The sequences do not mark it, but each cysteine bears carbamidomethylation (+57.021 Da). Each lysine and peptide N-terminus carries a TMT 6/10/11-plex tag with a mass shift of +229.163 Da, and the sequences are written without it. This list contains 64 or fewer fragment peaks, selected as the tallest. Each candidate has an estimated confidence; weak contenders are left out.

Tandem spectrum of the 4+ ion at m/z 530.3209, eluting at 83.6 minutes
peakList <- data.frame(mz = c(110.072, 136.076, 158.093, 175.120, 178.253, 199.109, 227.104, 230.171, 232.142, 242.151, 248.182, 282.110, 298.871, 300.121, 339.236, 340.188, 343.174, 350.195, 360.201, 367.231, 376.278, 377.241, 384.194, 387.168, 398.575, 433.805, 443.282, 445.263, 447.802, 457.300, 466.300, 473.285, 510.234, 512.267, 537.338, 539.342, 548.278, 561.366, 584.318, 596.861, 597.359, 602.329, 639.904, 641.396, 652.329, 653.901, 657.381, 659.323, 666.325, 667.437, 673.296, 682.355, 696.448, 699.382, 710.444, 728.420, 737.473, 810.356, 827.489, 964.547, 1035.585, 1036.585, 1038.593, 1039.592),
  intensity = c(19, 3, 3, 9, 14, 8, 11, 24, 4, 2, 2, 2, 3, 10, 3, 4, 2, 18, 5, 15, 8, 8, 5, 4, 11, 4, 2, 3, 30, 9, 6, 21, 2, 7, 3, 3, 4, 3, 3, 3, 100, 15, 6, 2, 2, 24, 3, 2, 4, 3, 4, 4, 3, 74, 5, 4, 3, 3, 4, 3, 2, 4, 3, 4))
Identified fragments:
y1 175.120
y2 232.142
y3 360.201
y4 473.285
y5 602.329
y6 699.382
y6++ 350.195
b1 367.231
b2 466.300
b3 537.338
b4++ 447.802
b4+++ 298.871
b7++ 597.359
b7+++ 398.575
b8++ 653.901
b9++ 710.444
y1-NH3 158.093
y3-NH3 343.174
y5-H2O 584.318
y6-NH3 682.355
a1 339.236
PE-CO internal 199.109
PE internal 227.104
LQ internal 242.151
PSD-H2O internal 282.110
PSD internal 300.121
IPE internal 340.188
KPSD internal 657.381
Imm-H 110.072
intact tag 230.171
Rank 1: HVAKPSDLIPELQGR
Confidence in the match: confident
Formula: C89[13C]8H162N24[15N]2O26; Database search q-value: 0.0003; Measured neutral mass: 2117.254 Da; Residues whose order the peaks leave open: P5-D7

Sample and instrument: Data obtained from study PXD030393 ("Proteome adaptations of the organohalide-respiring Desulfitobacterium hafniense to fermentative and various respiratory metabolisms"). The sample was sourced from Desulfitobacterium hafniense DCB-2. Recorded for this sample: strain: DCB-2; material: cells; extract: OFF-Gel peptide fraction; fraction: 09. The digestion used trypsin. The instrument was Orbitrap Fusion Lumos, and the fragmentation method was HCD.